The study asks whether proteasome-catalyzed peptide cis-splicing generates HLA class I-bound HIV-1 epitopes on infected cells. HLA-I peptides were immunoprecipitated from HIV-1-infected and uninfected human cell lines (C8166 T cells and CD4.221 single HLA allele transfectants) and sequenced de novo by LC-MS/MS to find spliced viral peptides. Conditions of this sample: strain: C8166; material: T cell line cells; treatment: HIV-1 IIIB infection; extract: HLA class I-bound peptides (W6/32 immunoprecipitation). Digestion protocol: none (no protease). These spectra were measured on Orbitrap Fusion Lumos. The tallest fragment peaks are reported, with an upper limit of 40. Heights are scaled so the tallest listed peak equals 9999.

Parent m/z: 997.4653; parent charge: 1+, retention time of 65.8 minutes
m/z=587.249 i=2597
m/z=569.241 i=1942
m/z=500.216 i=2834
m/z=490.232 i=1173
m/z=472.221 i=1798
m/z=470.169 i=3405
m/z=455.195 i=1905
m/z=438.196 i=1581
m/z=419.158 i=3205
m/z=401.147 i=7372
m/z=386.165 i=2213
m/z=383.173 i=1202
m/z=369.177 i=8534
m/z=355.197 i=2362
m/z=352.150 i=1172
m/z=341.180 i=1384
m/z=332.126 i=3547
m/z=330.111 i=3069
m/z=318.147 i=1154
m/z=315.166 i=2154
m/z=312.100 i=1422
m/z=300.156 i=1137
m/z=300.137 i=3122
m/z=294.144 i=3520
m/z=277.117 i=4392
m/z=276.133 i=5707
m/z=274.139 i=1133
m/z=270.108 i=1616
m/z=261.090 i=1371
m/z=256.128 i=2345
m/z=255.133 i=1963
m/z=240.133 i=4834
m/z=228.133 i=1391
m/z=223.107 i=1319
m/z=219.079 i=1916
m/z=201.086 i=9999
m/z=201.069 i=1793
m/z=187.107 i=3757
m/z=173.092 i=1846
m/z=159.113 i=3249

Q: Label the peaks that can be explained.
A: 201.086: b2; 401.147: b4-H2O; 276.133: y2-H2O; 332.126: b3; 294.144: y2; 419.158: b4; 300.137: internal MSV-H2O; 500.216: b5-H2O; 587.249: b6-H2O; 256.128: internal SVS-H2O; 315.166: internal SVQ; 173.092: a2; 318.147: internal MSV; 274.139: internal SVS

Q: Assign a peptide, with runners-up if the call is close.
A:
1) AEMSVSVQF [99%]

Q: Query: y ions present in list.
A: y2.